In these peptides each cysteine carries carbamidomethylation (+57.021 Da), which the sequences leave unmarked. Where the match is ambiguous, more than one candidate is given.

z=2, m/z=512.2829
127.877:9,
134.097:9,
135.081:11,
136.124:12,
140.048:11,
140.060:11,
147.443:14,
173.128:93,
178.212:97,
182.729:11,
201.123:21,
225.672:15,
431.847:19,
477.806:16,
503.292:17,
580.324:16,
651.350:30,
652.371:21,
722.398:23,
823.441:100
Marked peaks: 580.324 = y3 +K(gg)YR; 651.350 = y4 +A; 722.398 = y5 +A; 823.441 = y6 +T; 201.123 = b2 +SI; 173.128 = a2
Rank 1: SITAAK(gg)YR, probability 99%
PTMs: a diglycine remnant of ubiquitin on K6
Formula: C44H74N14O14
Calculated monoisotopic mass: 1022.5509 Da
Error: +0.3 ppm
Intensity explained: 51%
Backbone bonds with an ion: 4 of 7
From protein: Ribosome biogenesis protein BRX1 homolog (BRIX1, Q8TDN6)
Location: 271-278
Taxon: Homo sapiens
Observed mass: 1022.551 Da
Residues whose order the peaks leave open: S1-I2, K6-R8

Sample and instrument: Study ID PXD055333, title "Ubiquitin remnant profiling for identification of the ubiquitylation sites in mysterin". organism=Homo sapiens. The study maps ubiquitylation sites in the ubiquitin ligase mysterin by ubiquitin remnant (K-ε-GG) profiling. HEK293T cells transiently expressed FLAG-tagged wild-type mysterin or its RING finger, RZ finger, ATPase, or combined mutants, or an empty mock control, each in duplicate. Conditions of this sample: strain: HEK293T; material: cells; genotype: mysterin wild type overexpression; extract: K-ε-GG ubiquitin remnant peptide enrichment. Proteins were digested with trypsin. Data were collected with HCD fragmentation on Orbitrap Fusion Lumos.